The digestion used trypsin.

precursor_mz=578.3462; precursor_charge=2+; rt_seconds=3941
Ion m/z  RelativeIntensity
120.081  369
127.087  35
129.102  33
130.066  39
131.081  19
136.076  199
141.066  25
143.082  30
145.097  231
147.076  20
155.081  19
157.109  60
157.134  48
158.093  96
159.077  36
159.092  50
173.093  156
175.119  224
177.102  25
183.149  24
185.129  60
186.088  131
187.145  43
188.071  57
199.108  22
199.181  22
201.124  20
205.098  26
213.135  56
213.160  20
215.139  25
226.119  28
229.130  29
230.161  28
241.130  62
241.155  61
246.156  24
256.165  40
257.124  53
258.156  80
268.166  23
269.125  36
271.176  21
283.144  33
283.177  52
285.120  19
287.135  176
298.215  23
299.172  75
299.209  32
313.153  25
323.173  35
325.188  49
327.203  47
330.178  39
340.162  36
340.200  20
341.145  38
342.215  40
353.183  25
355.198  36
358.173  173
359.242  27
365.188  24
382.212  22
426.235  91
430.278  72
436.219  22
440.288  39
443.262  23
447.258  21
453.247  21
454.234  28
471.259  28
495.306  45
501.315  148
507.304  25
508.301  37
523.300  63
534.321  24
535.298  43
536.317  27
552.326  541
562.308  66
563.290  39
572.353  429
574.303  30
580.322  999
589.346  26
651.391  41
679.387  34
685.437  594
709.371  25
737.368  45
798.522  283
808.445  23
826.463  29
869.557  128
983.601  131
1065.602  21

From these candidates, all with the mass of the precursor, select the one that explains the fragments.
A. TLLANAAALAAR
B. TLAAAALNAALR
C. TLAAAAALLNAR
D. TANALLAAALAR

The answer is D. b and y ions with a match: 6 for A, 4 for B, 3 for C and 14 for D.

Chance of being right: 99%
Matched peaks: 685.437 is y7, 572.353 is y6, 798.522 is y8, 145.097 is a2, 175.119 is y1, 287.135 is b3, 358.173 is b4, 173.093 is b2, 501.315 is y5, 983.601 is y10, 869.557 is y9, 158.093 is y1-NH3, 299.172 is int(NAL), 430.278 is y4, 157.109 is y1-H2O, 257.124 is int(ANA), 327.203 is int(LAAA), 342.215 is y3-NH3, 256.165 is int(LAA), 330.178 is a4, 341.145 is b4-NH3, 340.162 is b4-H2O, 269.125 is b3-H2O, 229.130 is y2-NH3, 454.234 is b5-NH3, 471.259 is b5, 359.242 is y3, 246.156 is y2, 443.262 is a5, 298.215 is int(ALL), 453.247 is b5-H2O, 155.081 is b2-H2O